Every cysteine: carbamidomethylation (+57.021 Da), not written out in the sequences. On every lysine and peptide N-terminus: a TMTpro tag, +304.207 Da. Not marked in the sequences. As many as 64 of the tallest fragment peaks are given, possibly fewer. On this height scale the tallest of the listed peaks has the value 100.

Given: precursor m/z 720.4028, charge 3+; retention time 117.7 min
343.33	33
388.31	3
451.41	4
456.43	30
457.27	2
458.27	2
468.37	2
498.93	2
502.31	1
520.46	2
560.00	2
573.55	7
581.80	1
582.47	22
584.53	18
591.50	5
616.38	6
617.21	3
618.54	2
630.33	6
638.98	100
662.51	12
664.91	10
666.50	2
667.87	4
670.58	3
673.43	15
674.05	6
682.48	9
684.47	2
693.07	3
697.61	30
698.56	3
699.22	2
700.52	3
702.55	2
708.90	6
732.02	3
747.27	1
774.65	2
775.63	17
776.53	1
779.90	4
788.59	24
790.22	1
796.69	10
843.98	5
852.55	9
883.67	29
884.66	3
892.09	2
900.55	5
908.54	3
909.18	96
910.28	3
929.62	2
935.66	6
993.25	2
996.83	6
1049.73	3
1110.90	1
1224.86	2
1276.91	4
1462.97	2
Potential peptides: {"GSAAALCNNLSVLQLPAR": "99%"}
Modifications: only the fixed ones
Formula: C86[13C]7H160N26[15N]2O28S
Theoretical neutral mass: 2158.1853 Da
Share of listed intensity explained: 81%
Bond coverage: 13 of 17
Source protein: WD repeat-containing protein 54 (WDR54, Q9H977)
Location: 12-29
Measured neutral mass: 2158.187 Da
Fragment assignments:
343.33	33 y3
388.31	3 n/a
451.41	4 n/a
456.43	30 y4
457.27	2 y4 M+1
458.27	2 n/a
468.37	2 n/a
498.93	2 n/a
502.31	1 n/a
520.46	2 b3
560.00	2 n/a
573.55	7 n/a
581.80	1 n/a
582.47	22 b9++
584.53	18 y5
591.50	5 b4
616.38	6 n/a
617.21	3 n/a
618.54	2 n/a
630.33	6 n/a
638.98	100 b10++
662.51	12 b5
664.91	10 n/a
666.50	2 n/a
667.87	4 n/a
670.58	3 n/a
673.43	15 b11-H2O++
674.05	6 n/a
682.48	9 b11++
684.47	2 n/a
693.07	3 y12++
697.61	30 y6
698.56	3 y6 M+1
699.22	2 n/a
700.52	3 n/a
702.55	2 n/a
708.90	6 n/a
732.02	3 b12++
747.27	1 n/a
774.65	2 n/a
775.63	17 b6
776.53	1 b6 M+1
779.90	4 n/a
788.59	24 b13++
790.22	1 n/a
796.69	10 y7
843.98	5 n/a
852.55	9 b14++
883.67	29 y8
884.66	3 y8 M+1
892.09	2 n/a
900.55	5 n/a
908.54	3 n/a
909.18	96 b15++
910.28	3 n/a
929.62	2 n/a
935.66	6 b7
993.25	2 n/a
996.83	6 y9
1049.73	3 b8
1110.90	1 y10
1224.86	2 y11
1276.91	4 b10
1462.97	2 b12

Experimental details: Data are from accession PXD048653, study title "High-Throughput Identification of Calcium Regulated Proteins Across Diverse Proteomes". The sample was taken from Homo sapiens. Sample conditions: strain: HEK293T; material: cell lysate, soluble fraction after heating; treatment: thermal gradient 42-62 °C (PISA). Cleaved with trypsin. The instrument was Orbitrap Eclipse, and the fragmentation method was CID. Fragment tolerance: 0.5 m/z.